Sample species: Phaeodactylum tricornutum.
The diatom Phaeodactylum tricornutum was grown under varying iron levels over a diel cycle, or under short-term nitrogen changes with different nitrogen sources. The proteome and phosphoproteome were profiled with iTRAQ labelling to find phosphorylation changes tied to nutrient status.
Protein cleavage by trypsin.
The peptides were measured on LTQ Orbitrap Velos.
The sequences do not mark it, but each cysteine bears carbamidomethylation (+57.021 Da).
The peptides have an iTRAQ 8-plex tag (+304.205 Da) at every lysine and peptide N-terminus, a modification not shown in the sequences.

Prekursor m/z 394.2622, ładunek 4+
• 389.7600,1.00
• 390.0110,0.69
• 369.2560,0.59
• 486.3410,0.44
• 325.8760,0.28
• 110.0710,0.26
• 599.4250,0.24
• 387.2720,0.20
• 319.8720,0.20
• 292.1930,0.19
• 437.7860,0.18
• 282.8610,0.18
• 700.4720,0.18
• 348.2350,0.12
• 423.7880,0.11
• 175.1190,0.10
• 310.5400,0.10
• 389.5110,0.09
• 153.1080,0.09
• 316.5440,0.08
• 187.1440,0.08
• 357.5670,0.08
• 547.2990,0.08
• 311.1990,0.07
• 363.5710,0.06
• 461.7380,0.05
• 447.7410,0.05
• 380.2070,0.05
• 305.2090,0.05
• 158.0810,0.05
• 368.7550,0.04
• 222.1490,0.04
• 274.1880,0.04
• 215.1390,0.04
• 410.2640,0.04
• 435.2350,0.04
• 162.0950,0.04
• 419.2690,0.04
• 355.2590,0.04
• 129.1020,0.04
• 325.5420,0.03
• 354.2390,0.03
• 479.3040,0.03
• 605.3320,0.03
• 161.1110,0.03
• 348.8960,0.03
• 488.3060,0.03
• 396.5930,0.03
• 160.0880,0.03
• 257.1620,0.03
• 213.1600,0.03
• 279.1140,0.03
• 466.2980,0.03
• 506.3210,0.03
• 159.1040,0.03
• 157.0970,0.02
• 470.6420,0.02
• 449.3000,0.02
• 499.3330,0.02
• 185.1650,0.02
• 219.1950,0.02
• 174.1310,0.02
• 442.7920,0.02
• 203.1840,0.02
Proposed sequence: KHTLVLVR
Probability: 0.99
Modified residues: only the fixed ones; Monoisotopic mass: 1573.0289 Da; Share of listed intensity explained: 69%; Cleavages seen: 7 of 7; Protein match: Phosphoglycerate mutase (PGAM_6, B7FU06); Residues: 29-36; Cleavage: one end was not made by the enzyme; Order not shown by the fragments: none
Fragment ions: 175.1190 y1 | 274.1880 y2 | 387.2720 y3 | 486.3410 y4 | 599.4250 y5 | 700.4720 y6 | 419.2690 y7^2 | 369.2560 b1^2 | 437.7860 b2^2 | 292.1930 b2^3 | 488.3060 b3^2 | 325.8760 b3^3 | 363.5710 b4^3 | 396.5930 b5^3 | 257.1620 y2-NH3 | 410.2640 y7-H2O^2 | 479.3040 b3-H2O^2 | 389.7600 precursor-H2O^4 | 390.0110 precursor-NH3^4 | 185.1650 int. LV-CO | 187.1440 int. TL-CO | 213.1600 int. LV | 215.1390 int. TL | 110.0710 Imm-H